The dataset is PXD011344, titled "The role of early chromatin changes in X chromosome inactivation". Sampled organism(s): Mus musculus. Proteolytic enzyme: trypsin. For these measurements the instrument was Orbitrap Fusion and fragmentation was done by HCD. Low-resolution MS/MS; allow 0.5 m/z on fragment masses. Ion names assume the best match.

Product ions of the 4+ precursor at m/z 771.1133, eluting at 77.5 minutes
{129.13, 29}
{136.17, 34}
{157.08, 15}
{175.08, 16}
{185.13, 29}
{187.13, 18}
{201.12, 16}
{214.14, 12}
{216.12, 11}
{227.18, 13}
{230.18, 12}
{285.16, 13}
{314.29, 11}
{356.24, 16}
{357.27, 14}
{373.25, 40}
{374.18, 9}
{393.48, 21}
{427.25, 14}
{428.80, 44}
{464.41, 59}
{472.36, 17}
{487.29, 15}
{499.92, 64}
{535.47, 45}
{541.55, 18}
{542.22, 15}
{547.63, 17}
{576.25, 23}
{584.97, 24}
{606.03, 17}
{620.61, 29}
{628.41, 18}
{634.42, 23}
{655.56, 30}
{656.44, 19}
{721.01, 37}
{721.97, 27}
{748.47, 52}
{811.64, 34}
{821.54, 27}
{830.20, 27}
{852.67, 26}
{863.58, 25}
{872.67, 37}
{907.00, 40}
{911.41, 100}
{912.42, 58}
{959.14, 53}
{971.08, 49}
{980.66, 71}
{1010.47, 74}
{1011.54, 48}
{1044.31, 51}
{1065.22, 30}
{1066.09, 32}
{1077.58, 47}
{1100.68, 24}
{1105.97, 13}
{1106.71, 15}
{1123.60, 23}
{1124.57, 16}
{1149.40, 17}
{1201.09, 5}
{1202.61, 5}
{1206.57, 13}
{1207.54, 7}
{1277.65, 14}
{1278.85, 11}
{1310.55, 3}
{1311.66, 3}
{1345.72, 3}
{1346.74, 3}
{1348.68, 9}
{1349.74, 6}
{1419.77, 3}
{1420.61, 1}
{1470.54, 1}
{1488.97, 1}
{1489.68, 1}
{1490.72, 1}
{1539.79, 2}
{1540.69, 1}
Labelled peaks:
y1-H2O 129.13
imm(Y) 136.17
y3++ 187.13
b2 230.18
b5++ 285.16
y3-NH3 356.24
y3 373.25
y3 M+1 374.18
b4 472.36
y4 487.29
y5 634.42
b11++ 655.56
b12++ 721.01
y6 748.47
b15-H2O++ 863.58
b15++ 872.67
b16-H2O++ 907.00
y7 911.41
y7 M+1 912.42
b17-H2O++ 971.08
y8 1010.47
y8 M+1 1011.54
y9 1123.60
y9 M+1 1124.57
b13 1539.79
b13 M+1 1540.69
Candidate: TKLEPEPHFDDMVTCSQIVYNFNPEK
How sure: 99%
PTMs: none
Formula: C137H205N33O44S2
Precursor mass error: -0.6 ppm
Backbone bonds with an ion: 14 of 25
Protein: Probable helicase senataxin (Setx, A2AKX3)
Location: 338-363
Precursor neutral mass: 3080.424 Da
Stretches of unproven order: T1-K2, L3-E4, E6-D11, T14-C15, S16-Q17, P24-K26